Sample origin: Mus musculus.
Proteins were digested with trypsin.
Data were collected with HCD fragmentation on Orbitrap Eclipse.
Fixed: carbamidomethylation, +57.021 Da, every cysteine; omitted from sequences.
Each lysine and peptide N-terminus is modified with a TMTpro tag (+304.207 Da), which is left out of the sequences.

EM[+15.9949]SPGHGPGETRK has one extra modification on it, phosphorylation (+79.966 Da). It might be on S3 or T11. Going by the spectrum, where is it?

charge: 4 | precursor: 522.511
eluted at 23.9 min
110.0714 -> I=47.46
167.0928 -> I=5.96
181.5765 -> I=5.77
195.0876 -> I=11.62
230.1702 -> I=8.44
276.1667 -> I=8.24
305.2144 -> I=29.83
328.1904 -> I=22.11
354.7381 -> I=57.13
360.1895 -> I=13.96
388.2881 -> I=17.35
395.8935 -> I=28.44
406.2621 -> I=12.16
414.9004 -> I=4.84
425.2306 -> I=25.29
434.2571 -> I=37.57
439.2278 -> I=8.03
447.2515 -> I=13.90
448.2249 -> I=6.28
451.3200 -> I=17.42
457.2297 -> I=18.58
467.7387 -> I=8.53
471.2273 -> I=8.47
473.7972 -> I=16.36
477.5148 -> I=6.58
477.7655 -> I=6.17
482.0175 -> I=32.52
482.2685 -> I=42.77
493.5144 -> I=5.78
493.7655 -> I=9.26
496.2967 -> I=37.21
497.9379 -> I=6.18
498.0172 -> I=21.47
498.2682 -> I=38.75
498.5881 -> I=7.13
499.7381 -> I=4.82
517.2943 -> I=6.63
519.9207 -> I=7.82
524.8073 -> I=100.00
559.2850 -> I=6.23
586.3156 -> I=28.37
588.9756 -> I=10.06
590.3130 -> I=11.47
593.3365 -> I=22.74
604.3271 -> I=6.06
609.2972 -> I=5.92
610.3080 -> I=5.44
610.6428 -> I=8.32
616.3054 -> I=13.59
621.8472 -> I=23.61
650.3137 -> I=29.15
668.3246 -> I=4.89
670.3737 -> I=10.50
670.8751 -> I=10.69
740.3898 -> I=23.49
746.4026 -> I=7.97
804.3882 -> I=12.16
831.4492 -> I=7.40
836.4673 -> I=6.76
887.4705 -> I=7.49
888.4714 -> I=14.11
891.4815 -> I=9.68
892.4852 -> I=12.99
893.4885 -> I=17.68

Modification at S3 explains y3^2 at 354.7381, y6^2 at 496.2967 and y7^2 at 524.8073; modification at T11 does not. The modification sits at S3, so the peptide is EM[+15.9949]S[+79.9663]PGHGPGETRK.

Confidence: near certain, 99%
Peaks accounted for:
y1: 451.3200
y3^2: 354.7381
y6^2: 496.2967
y7^2: 524.8073
y8^2: 593.3365
y8^3: 395.8935
y9^2: 621.8472
y9^3: 414.9004
y10^2: 670.3737
y10^3: 447.2515
b1: 434.2571
b2-CH4SO: 517.2943
b3-H3PO4: 650.3137
b5-H3PO4: 804.3882
b6-H3PO4^2: 471.2273
b7-H3PO4^2: 499.7381
a1: 406.2621
p-H3PO4^4: 498.0172
int(GH-CO): 167.0928
int(GH): 195.0876
imm. H: 110.0714
tag ion: 305.2144
p-H3PO4^4 isotope: 498.2682
y10^2 isotope: 670.8751